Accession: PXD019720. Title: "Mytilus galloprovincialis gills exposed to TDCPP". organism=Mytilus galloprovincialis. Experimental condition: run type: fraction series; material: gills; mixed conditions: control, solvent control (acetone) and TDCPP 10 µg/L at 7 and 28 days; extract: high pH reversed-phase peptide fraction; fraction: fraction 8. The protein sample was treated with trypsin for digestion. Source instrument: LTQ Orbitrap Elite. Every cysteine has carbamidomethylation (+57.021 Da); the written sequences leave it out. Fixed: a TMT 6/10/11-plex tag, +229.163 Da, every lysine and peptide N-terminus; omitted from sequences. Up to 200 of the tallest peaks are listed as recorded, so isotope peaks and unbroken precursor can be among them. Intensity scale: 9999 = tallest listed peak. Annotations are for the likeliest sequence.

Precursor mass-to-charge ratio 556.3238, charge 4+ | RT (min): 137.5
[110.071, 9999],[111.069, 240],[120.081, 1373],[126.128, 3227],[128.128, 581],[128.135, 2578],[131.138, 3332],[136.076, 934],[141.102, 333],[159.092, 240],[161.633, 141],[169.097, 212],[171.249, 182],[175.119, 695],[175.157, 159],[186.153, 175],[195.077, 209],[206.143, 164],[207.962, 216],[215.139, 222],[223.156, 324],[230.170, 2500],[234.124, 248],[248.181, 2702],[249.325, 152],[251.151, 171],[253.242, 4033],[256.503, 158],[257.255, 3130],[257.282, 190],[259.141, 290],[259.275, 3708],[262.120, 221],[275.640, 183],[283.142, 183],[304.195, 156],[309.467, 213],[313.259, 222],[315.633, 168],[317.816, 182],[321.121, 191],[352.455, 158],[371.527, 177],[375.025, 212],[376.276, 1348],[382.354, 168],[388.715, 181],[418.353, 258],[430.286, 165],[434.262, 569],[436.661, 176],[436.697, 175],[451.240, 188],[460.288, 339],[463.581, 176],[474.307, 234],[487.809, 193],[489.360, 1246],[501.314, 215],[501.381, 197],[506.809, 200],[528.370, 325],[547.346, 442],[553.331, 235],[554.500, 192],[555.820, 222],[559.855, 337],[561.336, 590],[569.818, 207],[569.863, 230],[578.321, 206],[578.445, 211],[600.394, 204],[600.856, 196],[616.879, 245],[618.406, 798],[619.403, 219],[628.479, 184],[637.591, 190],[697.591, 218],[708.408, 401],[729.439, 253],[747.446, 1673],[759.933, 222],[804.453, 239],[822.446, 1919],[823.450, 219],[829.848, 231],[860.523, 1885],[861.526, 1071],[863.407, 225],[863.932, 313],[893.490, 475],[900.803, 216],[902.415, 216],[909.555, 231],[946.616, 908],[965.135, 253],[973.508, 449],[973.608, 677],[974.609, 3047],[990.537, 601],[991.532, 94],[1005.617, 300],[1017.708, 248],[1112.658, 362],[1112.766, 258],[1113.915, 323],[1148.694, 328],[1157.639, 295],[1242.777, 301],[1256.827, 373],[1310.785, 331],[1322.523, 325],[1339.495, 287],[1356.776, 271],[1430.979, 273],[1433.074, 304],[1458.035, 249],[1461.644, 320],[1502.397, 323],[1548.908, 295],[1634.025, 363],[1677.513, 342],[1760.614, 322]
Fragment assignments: F immonium (120.081), reporter ion (126.128), reporter ion (128.128), reporter ion (128.135), reporter ion (131.138), Y immonium (136.076), y1 (175.119), cleaved tag (230.170), y2-17 (259.141), y4 (460.288), b6^2 (559.855), y5 (561.336), b7^2 (616.879), y6 (708.408), y7 (822.446), y7 13C (823.450), y8 (893.490), y9-17 (973.508), y9 (990.537), y9 13C (991.532), b5 (1005.617)
Putative peptide: KYAPSINPANFTALTR
Assignment confidence: strong
PTMs: only the fixed ones
Chemical formula: C96[13C]8H166N24[15N]2O27
Calculated mass: 2221.2625 Da
Mass error: +1.6 ppm
Matched intensity: 27%
Protein match: Malate dehydrogenase (MGAL_10B049307, Q3S892)
Position in protein: 142-157
Order taken from the database: K1-S5, A13-T15